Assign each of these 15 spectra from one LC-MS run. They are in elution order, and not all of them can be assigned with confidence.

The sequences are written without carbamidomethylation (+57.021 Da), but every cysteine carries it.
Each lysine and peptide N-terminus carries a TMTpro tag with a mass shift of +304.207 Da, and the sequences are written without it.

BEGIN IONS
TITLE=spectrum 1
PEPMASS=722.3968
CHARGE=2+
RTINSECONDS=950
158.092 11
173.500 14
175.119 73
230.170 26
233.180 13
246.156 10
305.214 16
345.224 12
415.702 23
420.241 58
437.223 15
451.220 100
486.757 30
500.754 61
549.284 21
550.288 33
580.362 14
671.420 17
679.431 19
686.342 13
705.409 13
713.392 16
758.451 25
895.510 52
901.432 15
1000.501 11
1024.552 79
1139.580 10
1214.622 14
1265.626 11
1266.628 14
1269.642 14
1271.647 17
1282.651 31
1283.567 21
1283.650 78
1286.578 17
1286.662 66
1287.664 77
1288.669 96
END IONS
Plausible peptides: {"DEHSGAVVVAR": "very strong"}
Assigned peaks:
- 451.220: b6^2
- 1024.552: y10
- 175.119: y1
- 500.754: b7^2
- 420.241: b1
- 895.510: y9
- 550.288: b8^2
- 758.451: y8
- 415.702: b5^2
- 549.284: b2
- 671.420: y7
- 713.392: precursor-H2O^2
- 305.214: intact tag
- 901.432: b6
- 686.342: b3
- 345.224: y3
- 158.092: y1-NH3
- 1000.501: b7
- 246.156: y2

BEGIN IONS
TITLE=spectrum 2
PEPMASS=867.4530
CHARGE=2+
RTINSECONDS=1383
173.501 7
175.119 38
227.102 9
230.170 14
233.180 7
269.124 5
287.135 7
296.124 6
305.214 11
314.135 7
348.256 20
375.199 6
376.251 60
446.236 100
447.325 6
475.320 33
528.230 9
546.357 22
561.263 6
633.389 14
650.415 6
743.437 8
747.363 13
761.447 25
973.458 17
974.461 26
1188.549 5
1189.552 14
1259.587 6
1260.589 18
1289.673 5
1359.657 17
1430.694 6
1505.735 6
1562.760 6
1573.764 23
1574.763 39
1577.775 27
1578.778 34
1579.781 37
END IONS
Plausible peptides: {"AVASQPESVDAAER": "very strong"}
Assigned peaks:
- 446.236: y4
- 376.251: b1
- 175.119: y1
- 475.320: b2
- 761.447: b5
- 546.357: b3
- 348.256: a1
- 973.458: y9
- 633.389: b4
- 747.363: y7
- 305.214: intact tag
- 528.230: int. PESVD
- 227.102: int. PE
- 743.437: b5-H2O
- 314.135: int. PES
- 287.135: y2-NH3
- 561.263: y5
- 1259.587: y12
- 296.124: int. PES-H2O
- 375.199: y3
- 447.325: a2
- 1188.549: y11

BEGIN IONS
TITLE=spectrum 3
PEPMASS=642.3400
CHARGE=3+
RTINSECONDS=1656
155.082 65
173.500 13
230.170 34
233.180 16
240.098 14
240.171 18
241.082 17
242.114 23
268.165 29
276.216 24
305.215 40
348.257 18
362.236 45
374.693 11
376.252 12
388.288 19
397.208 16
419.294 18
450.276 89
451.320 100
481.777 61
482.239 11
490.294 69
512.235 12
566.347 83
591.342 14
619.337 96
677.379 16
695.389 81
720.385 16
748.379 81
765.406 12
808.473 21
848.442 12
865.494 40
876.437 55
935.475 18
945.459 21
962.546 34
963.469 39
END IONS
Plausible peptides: {"GQEEQSPGLEDK": "very strong"}
Assigned peaks:
- 451.320: y1
- 619.337: b3
- 566.347: y2
- 695.389: y3
- 748.379: b4
- 490.294: b2
- 155.082: int. PG
- 481.777: y6^2
- 876.437: b5
- 362.236: b1
- 305.215: intact tag
- 865.494: y5
- 963.469: b6
- 962.546: y6
- 268.165: int. PGL
- 242.114: int. SPG
- 945.459: b6-H2O
- 808.473: y4
- 935.475: a6
- 677.379: y3-H2O
- 720.385: a4
- 397.208: int. PGLE
- 591.342: a3
- 512.235: int. PGLED
- 848.442: a5

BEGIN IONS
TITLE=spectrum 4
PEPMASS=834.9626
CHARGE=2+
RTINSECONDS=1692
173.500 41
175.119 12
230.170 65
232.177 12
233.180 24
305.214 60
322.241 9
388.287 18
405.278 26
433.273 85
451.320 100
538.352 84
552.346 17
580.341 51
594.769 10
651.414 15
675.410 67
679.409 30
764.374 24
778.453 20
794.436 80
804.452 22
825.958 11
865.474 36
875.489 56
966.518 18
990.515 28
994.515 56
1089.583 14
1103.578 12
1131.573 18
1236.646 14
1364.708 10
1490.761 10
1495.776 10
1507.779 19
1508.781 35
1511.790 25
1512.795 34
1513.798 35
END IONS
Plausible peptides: {"QFVDAEHSK": "very strong"}
Assigned peaks:
- 451.320: y1
- 433.273: b1
- 538.352: y2
- 794.436: b4
- 675.410: y3
- 305.214: intact tag
- 994.515: b6
- 875.489: y5
- 580.341: b2
- 865.474: b5
- 679.409: b3
- 990.515: y6
- 405.278: a1
- 804.452: y4
- 966.518: a6
- 1131.573: b7
- 552.346: a2
- 651.414: a3
- 1089.583: y7
- 1236.646: y8
- 1103.578: a7
- 825.958: precursor-H2O^2

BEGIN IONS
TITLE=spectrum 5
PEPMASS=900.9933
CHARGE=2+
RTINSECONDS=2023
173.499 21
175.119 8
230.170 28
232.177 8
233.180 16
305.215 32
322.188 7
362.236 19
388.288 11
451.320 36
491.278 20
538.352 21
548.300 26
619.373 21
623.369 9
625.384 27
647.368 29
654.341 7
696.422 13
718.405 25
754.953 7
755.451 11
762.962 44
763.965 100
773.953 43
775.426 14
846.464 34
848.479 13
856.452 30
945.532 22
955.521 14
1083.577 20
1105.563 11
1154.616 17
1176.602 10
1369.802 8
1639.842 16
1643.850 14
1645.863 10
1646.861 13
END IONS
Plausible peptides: {"GEGVAGAVCASSK": "very strong"}
Assigned peaks:
- 451.320: y1
- 846.464: b7
- 305.215: intact tag
- 856.452: y5
- 647.368: b4
- 625.384: y3
- 548.300: b3
- 718.405: b5
- 945.532: b8
- 619.373: a4
- 538.352: y2
- 1083.577: y8
- 491.278: b2
- 362.236: b1
- 1154.616: y9
- 955.521: y6
- 775.426: b6
- 696.422: y4
- 1105.563: b9
- 1176.602: b10

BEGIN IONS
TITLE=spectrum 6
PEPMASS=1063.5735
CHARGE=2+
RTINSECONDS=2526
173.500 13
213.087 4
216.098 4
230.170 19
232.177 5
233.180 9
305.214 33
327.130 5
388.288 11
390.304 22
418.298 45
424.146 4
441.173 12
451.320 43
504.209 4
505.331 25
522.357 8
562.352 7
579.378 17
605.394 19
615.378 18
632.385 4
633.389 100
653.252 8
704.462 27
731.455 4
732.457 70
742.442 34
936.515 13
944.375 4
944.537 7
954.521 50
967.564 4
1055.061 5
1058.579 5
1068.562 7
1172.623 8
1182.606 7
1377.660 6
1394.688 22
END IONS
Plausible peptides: {"LSQVPDNNPDYQK": "very strong"}
Assigned peaks:
- 633.389: b3
- 732.457: b4
- 954.521: y5
- 418.298: b1
- 451.320: y1
- 742.442: y3
- 305.214: intact tag
- 704.462: a4
- 505.331: b2
- 390.304: a1
- 1394.688: y9
- 605.394: a3
- 615.378: b3-H2O
- 579.378: y2
- 936.515: y5-H2O
- 441.173: int. PDNN
- 1172.623: b8
- 653.252: int. PDNNPD
- 562.352: y2-NH3
- 944.537: b6
- 1182.606: y7
- 1068.562: y6
- 1377.660: y9-NH3
- 327.130: int. PDN
- 1055.061: precursor-NH3^2
- 1058.579: b7
- 213.087: int. PD
- 504.209: int. PDYQ
- 216.098: int. SQ

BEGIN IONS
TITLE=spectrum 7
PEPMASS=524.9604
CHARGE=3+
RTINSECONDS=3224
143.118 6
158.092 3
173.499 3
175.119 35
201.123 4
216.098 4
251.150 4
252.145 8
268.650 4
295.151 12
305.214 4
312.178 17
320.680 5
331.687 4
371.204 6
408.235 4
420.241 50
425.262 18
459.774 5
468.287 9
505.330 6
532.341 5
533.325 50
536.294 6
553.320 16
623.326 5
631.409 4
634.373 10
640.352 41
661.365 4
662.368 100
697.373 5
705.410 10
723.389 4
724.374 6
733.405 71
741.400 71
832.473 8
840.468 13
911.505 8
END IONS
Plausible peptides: {"DLEAVTSQLHR": "very strong"}
Assigned peaks:
- 662.368: b3
- 741.400: y6
- 733.405: b4
- 533.325: b2
- 420.241: b1
- 640.352: y5
- 175.119: y1
- 425.262: y3
- 312.178: y2
- 553.320: y4
- 840.468: y7
- 295.151: y2-NH3
- 705.410: a4
- 634.373: a3
- 832.473: b5
- 911.505: y8
- 371.204: y6^2
- 505.330: a2
- 724.374: y6-NH3
- 536.294: y4-NH3
- 320.680: y5^2
- 623.326: y5-NH3
- 201.123: int. VT
- 305.214: intact tag
- 268.650: y4-NH3^2
- 216.098: int. SQ
- 723.389: y6-H2O
- 408.235: y3-NH3
- 251.150: int. LH
- 158.092: y1-NH3

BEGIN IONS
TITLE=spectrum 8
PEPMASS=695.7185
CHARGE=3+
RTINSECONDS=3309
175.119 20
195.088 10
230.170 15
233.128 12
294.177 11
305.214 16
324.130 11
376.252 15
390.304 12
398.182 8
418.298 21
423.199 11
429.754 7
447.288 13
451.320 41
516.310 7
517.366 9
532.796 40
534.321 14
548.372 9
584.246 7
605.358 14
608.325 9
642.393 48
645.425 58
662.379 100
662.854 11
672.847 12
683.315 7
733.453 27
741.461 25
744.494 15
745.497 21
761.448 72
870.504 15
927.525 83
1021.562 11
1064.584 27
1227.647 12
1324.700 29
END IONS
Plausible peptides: {"AASAGVPYHGEVPVSLAR": "very strong"}
Assigned peaks:
- 662.379: b5
- 927.525: y9
- 761.448: b6
- 642.393: y6
- 532.796: y10^2
- 1324.700: y12
- 1064.584: y10
- 733.453: a6
- 741.461: y7
- 175.119: y1
- 305.214: intact tag
- 376.252: b1
- 870.504: y8
- 605.358: b4
- 534.321: b3
- 447.288: b2
- 672.847: b11^2
- 1227.647: y11
- 662.854: y12^2
- 324.130: int. HGE
- 1021.562: b8
- 423.199: int. HGEV
- 195.088: int. HG
- 608.325: b10^2
- 398.182: int. PYH
- 584.246: int. PYHGE
- 516.310: b3-H2O
- 683.315: int. PYHGEV

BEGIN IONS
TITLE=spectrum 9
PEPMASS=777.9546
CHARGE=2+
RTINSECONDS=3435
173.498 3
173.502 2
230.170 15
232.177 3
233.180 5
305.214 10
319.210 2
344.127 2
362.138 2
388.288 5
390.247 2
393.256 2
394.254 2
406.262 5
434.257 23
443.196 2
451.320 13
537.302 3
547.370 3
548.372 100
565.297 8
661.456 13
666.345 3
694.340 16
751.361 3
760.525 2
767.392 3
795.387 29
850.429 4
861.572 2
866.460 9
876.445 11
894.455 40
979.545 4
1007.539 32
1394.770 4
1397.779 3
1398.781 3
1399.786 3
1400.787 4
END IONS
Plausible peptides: {"EMETVIPK": "very strong"}
Assigned peaks:
- 548.372: y2
- 894.455: b5
- 1007.539: b6
- 795.387: b4
- 434.257: b1
- 694.340: b3
- 661.456: y3
- 451.320: y1
- 876.445: b5-H2O
- 305.214: intact tag
- 866.460: a5
- 565.297: b2
- 406.262: a1
- 979.545: a6
- 767.392: a4
- 666.345: a3
- 537.302: a2
- 861.572: y5
- 344.127: int. MET-H2O
- 760.525: y4
- 362.138: int. MET

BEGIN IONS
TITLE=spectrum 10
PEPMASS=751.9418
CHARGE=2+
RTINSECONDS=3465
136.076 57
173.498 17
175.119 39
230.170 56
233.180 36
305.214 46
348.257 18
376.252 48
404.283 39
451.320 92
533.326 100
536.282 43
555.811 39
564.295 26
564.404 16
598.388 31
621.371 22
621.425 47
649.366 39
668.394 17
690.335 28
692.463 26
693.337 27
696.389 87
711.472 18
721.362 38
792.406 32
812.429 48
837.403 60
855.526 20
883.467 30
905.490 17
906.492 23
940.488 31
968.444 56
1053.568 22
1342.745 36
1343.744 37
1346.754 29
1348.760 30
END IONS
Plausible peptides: {"GSDEVLFK": "very strong"}
Assigned peaks:
- 451.320: y1
- 305.214: intact tag
- 792.406: b5
- 598.388: y2
- 693.337: b4
- 564.295: b3
- 711.472: y3
- 905.490: b6
Likely co-fragmented peptide: ACLYAGIK, charge 2, m/z 752.45; its peaks: b2 536.282, y2 564.404, y3 621.425, b3 649.366, y4 692.463, b4 812.429, y5 855.526, b5 883.467, b6 940.488, b7 1053.568

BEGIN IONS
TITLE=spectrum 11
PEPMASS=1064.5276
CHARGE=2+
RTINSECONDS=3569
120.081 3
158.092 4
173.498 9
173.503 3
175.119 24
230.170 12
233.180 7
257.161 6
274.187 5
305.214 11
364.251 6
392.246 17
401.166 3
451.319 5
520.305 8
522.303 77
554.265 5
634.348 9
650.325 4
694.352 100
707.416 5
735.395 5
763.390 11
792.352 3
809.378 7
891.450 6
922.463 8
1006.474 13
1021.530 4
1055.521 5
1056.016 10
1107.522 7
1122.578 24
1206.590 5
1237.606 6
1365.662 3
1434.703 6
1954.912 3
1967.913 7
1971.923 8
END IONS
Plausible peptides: {"SQNEQDTVLDGDFTVR": "very strong"}
Assigned peaks:
- 694.352: y6
- 522.303: y4
- 175.119: y1
- 1122.578: y10
- 392.246: b1
- 1006.474: b6
- 305.214: intact tag
- 763.390: b4
- 1056.016: precursor-NH3^2
- 634.348: b3
- 520.305: b2
- 922.463: y8
- 809.378: y7
- 1107.522: b7
- 891.450: b5
- 257.161: y2-NH3
- 1434.703: b10
- 364.251: a1
- 1237.606: y11
- 735.395: a4
- 1055.521: precursor-H2O^2
- 274.187: y2
- 1206.590: b8
- 158.092: y1-NH3
- 1021.530: y9
- 1365.662: y12
- 120.081: imm F
- 792.352: y7-NH3
- 401.166: int. LDGD

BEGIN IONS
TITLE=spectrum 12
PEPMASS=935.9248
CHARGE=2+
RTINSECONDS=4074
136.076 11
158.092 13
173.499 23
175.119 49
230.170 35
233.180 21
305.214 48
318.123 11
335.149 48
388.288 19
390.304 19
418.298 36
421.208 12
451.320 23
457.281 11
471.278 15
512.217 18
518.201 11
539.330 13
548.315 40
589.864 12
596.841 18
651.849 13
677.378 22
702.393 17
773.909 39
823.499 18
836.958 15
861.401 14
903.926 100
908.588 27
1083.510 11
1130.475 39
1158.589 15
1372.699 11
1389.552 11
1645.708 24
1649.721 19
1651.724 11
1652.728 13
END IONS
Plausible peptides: {"LGSDCM[+15.9949]YFLECR": "strong"}
Assigned peaks:
- 903.926: precursor-CH4SO^2
- 175.119: y1
- 305.214: intact tag
- 335.149: y2
- 1130.475: y8-CH4SO
- 418.298: b1
- 677.378: b4
- 390.304: a1
- 158.092: y1-NH3
- 318.123: y2-NH3
- 1389.552: y11-CH4SO
- 136.076: imm Y
- 1083.510: b7-CH4SO

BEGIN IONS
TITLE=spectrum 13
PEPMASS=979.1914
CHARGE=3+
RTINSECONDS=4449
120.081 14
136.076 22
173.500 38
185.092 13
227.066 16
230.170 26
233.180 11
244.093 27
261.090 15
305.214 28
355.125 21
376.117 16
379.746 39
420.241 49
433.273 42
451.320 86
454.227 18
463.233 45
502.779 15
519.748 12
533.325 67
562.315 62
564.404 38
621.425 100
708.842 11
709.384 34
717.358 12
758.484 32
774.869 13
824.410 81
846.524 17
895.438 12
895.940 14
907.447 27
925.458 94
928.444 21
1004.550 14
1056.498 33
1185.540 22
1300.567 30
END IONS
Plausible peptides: {"IDSLITQQAVEHTAGEEQTEK": "weak", "DLEKIGADGCTDWSVDIK as its M+1 isotope": "very weak"}
Another sequence also explains some of the peaks.
Assigned peaks for the first candidate:
- 451.320: y1
- 533.325: b2
- 305.214: intact tag
- 846.524: b5
- 717.358: y10^2
- 708.842: y10-NH3^2

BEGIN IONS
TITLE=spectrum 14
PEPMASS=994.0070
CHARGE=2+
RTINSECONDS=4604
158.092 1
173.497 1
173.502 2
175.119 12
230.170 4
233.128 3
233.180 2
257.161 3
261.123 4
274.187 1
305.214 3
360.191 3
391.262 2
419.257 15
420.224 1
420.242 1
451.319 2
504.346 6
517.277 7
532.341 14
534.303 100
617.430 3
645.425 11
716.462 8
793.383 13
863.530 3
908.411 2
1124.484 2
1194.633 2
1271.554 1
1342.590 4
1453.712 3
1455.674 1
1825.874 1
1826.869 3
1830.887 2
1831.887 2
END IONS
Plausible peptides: {"NLIAFSEDGSDPYVR": "very strong"}
Assigned peaks:
- 534.303: y4
- 419.257: b1
- 532.341: b2
- 793.383: y7
- 175.119: y1
- 645.425: b3
- 716.462: b4
- 517.277: y4-NH3
- 504.346: a2
- 261.123: int. PY
- 1342.590: y12
- 305.214: intact tag
- 233.128: int. PY-CO
- 1453.712: b11
- 257.161: y2-NH3
- 863.530: b5
- 617.430: a3
- 360.191: int. PYV
- 1124.484: y10
- 908.411: y8
- 1194.633: b8
- 391.262: a1
- 1455.674: y13
- 420.224: y3-NH3
- 274.187: y2
- 158.092: y1-NH3
- 1271.554: y11

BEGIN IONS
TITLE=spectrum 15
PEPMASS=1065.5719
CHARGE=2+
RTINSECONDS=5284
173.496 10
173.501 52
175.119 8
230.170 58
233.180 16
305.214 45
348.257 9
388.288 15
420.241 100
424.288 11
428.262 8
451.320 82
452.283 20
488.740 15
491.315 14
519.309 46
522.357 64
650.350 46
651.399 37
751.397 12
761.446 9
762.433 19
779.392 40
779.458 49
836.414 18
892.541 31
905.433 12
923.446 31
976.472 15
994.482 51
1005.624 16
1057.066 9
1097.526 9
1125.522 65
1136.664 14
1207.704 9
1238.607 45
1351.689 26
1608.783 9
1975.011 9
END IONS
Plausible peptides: {"DVMEGSAMLIQEAK": "very strong"}
Assigned peaks:
- 420.241: b1
- 451.320: y1
- 1125.522: b8
- 522.357: y2
- 994.482: b7
- 779.458: y4
- 650.350: b3
- 519.309: b2
- 1238.607: b9
- 305.214: intact tag
- 779.392: b4
- 651.399: y3
- 923.446: b6
- 892.541: y5
- 1351.689: b10
- 762.433: y4-NH3
- 836.414: b5
- 1005.624: y6
- 976.472: b7-H2O
- 491.315: a2
- 1136.664: y7
- 905.433: b6-H2O
- 751.397: a4
- 1608.783: b12
- 761.446: y4-H2O
- 1057.066: precursor-NH3^2
- 1207.704: y8
- 1097.526: a8

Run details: Organism(s): Rattus norvegicus. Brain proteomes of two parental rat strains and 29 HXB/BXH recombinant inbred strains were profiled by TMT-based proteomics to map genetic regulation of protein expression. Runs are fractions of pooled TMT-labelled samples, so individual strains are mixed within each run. Conditions of this sample: material: whole brain. Digestion: trypsin. Fragmentation by HCD; spectra measured on Orbitrap Fusion.